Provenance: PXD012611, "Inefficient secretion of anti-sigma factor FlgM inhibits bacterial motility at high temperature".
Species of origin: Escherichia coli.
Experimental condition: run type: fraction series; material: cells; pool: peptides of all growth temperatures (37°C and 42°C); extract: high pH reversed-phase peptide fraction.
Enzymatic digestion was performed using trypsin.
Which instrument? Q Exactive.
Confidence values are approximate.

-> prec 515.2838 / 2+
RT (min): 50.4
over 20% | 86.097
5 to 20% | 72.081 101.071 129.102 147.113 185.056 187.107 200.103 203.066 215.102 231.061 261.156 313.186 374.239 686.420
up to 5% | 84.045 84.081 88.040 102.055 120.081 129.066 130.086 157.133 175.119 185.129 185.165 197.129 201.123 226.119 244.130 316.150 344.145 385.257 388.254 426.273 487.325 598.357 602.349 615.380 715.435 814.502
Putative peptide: DDIAQLLNK [very strong, 99%]
Modified residues: none
Formula: C44H76N12O16
Theoretical neutral mass: 1028.5502 Da
Precursor error: +2.7 ppm
Explained intensity: 75%
Backbone bonds with an ion: 7 of 8
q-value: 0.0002
From protein: Chromosome partition protein MukF (mukF, Q8XDG2)
Residues whose order the peaks leave open: none
Ions assigned: 84.045 [imm. Q-NH3] | 84.081 [imm. K-NH3] | 86.097 [imm. L/I] | 88.040 [a1+] | 101.071 [imm. Q] | 129.102 [y1-H2O+] | 130.086 [y1-NH3+] | 147.113 [y1+] | 157.133 [int. IA-CO] | 185.129 [int. IA] | 200.103 [int. AQ] | 203.066 [a2+] | 231.061 [b2+] | 244.130 [y2-NH3+] | 261.156 [y2+] | 313.186 [int. IAQ] | 316.150 [a3+] | 344.145 [b3+] | 374.239 [y3+] | 426.273 [int. IAQL] | 487.325 [y4+] | 598.357 [y5-NH3+] | 615.380 [y5+] | 686.420 [y6+]
Likely co-fragmented peptide: DVVLVDAGLK [z=2] - 215.102 [b2+] | 388.254 [y4+] | 602.349 [y6+] | 715.435 [y7+] | 814.502 [y8+]